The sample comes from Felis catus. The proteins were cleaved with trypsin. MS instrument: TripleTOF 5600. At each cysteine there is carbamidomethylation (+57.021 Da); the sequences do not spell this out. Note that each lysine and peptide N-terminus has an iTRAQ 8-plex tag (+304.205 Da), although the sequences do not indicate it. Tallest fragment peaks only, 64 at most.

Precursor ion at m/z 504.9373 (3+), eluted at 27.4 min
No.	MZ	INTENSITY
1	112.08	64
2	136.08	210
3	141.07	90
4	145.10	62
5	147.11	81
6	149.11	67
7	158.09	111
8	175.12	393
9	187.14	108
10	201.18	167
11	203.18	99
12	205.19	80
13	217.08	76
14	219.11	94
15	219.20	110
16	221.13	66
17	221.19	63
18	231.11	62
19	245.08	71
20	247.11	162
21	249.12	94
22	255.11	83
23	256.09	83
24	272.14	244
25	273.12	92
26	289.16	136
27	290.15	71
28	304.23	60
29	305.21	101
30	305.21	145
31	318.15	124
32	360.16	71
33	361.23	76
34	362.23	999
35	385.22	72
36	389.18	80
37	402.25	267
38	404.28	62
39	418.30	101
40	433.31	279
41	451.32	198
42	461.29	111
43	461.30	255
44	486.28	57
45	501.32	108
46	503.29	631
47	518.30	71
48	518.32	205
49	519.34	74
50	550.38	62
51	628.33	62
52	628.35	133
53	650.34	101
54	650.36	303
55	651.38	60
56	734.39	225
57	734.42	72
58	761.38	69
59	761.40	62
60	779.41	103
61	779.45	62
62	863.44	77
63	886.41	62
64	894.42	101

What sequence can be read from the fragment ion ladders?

Precursor at m/z 504.9373 and 3+, hence neutral mass 1511.790 Da.

y series, read from the C-terminus, beginning at water plus a proton (19.018):
y1 175.12: +156.10 = R
y2 289.16: +114.04 = N
y3 402.25: +113.09 = L/I
y4 503.29: +101.04 = T
y5 650.36: +147.07 = F
y6 779.41: +129.05 = E
y7 894.42: +115.01 = D
MH+ - last y ion: 618.38 = an unresolved gap

b series from the N-terminal end, starting value H+ (1.007):
b1 362.23: +361.22 = G with the terminal +304.21
b2 461.30: +99.07 = V
b3 518.32: +57.02 = G
b5 734.39: +216.07 = tentatively D + T, or E + S, order unknown
b6 863.44: +129.05 = E

Across the two ladders, b 518.32 to the complement of y 894.42: 101.06 = T

GVGTDEFTLNR, calculated mass 1511.789 Da, is the peptide that was matched. The masses do not tell L from I, so that choice is not read from the ladders.

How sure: 99%
Interpreted peaks:
- y1+, 175.12
- y2+, 289.16
- y3+, 402.25
- y4+, 503.29
- y5+, 650.36
- y6+, 779.41
- y7+, 894.42
- b1+, 362.23
- b2+, 461.30
- b3+, 518.32
- b5+, 734.39
- b6+, 863.44
- y1-NH3+, 158.09
- y2-NH3+, 272.14
- y3-NH3+, 385.22
- y6-H2O+, 761.40
- a2+, 433.31
- FT-CO internal, 221.13
- FT internal, 249.12